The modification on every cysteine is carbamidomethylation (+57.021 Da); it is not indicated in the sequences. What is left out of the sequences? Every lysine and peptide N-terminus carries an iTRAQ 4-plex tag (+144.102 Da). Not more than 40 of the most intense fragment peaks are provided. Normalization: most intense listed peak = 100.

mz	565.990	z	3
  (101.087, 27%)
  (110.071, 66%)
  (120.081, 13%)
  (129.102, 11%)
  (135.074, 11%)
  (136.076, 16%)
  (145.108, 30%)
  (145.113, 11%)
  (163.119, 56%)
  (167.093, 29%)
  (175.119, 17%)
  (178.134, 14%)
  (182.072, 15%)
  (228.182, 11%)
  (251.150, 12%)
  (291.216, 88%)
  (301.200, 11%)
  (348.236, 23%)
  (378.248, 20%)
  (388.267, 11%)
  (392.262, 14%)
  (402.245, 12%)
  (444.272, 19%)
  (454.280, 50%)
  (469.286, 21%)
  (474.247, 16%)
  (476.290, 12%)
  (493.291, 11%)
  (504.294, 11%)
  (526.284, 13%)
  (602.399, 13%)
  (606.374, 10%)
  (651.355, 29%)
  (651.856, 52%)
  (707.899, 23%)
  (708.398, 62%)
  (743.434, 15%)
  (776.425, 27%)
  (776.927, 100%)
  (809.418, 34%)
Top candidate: HLGYKPEEYK (90%)
Modified residues: only the fixed ones; Protein's organism: Homo sapiens; Precursor neutral mass: 1694.948 Da; Residues whose order the peaks leave open: G3-K5, P6-E8
Peaks accounted for: 110.071 -> Imm-H, 136.076 -> Imm-Y, 291.216 -> y1+, 444.272 -> b5++, 454.280 -> y2+, 493.291 -> internal-GYK, 606.374 -> internal-LGYK, 651.355 -> y8++, 707.899 -> y9++, 809.418 -> y5+

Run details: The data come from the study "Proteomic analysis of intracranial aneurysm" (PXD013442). Sample species: Homo sapiens. Experimental condition: material: brain vessel tissue; groups in itraq mix: control and three intracranial aneurysm subgroups (pooled). The protein sample was treated with trypsin for digestion. Instrument used: LTQ Orbitrap. Fragmentation used: HCD.